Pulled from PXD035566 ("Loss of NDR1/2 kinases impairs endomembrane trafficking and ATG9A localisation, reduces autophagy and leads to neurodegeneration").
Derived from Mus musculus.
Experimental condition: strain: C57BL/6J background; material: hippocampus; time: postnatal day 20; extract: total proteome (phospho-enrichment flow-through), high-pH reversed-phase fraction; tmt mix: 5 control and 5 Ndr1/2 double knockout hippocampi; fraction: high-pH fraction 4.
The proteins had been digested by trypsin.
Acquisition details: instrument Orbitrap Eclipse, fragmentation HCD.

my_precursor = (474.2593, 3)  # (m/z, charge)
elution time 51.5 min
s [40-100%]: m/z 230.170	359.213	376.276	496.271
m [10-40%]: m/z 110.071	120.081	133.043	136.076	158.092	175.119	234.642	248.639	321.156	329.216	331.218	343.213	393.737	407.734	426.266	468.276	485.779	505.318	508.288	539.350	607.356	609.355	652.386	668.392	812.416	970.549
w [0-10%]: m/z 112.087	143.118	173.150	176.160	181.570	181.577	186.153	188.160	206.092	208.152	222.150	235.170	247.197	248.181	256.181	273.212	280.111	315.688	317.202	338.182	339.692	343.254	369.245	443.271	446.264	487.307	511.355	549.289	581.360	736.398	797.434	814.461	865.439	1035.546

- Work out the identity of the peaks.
  376.276 → y1 +K(+229.16)
505.318 → y2 +E
652.386 → y3 +F
812.416 → y4 +C(+57.02)
359.213 → b1 +(+229.16)-E
496.271 → b2 +H
248.639 → b2++
609.355 → b3 +I
487.307 → y2-H2O
331.218 → a1
468.276 → a2
581.360 → a3
110.071 → immonium H
120.081 → immonium F
133.043 → immonium C(cam)
230.170 → intact tag

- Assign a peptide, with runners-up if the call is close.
  (+229.16)-EHIC(+57.02)FEK(+229.16)
Assignment confidence: secure
Another precursor seems to contribute: (+229.16)-RGIEEVGIYR, charge 3, m/z 474.27; its peaks: y1 175.119, y2 338.182, y4 508.288, y5 607.356, y6 736.398, b5 814.461, y7 865.439, b7 970.549, y9 1035.546